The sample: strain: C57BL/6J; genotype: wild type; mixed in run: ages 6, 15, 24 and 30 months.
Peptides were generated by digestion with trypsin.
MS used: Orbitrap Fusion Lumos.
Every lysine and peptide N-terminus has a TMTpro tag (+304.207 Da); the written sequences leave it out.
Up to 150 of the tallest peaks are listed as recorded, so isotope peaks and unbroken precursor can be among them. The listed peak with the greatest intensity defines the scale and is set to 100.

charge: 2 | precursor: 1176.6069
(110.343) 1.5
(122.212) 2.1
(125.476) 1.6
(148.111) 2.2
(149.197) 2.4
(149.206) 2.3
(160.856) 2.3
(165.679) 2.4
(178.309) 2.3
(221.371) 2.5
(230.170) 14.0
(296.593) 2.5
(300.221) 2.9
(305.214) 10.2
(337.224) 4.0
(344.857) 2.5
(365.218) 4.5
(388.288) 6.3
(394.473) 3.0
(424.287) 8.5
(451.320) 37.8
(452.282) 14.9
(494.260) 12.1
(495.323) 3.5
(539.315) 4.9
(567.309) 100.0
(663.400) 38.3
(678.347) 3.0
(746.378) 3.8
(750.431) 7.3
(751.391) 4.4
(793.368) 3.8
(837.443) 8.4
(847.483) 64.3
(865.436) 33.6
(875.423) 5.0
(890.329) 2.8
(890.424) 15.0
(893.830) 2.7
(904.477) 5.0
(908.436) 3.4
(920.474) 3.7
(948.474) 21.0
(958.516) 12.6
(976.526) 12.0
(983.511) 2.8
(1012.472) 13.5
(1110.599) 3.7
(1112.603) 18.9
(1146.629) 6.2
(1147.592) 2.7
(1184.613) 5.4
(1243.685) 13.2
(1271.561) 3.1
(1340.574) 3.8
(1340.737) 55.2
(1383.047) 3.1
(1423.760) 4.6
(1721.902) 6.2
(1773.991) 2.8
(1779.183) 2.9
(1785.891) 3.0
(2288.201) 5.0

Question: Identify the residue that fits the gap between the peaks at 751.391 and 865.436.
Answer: The gap is 114.045, which matches asparagine (N), residue mass 114.043.

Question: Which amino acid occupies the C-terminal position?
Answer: K, lysine.

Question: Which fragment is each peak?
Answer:
b2: 567.309
y5: 847.483
y10: 1340.737
y3: 663.400
y1: 451.320
b5: 865.436
b6-CH4SO: 948.474
b1: 452.282
b6: 1012.472
y9: 1243.685
y6-H2O: 958.516
internal-PPGIE: 494.260
y6: 976.526
cleaved tag: 305.214
a1: 424.287
a5: 837.443
y4: 750.431
y8: 1146.629
y14-CH4SO: 1721.902
a2: 539.315
internal-PPGI: 365.218
b4: 751.391
y14: 1785.891

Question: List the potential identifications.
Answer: FDPSNM(ox)PPGIEPSPDK
Posterior probability: 99%
Next best: none found

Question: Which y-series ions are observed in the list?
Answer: y1, y3, y4, y5, y6, y8, y9, y10 and y14.

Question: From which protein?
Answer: Catalase (Cat, P24270), residues 334 to 349 (not unique: other genes encoding it, 1).

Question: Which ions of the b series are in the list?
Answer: b1, b2, b4, b5 and b6.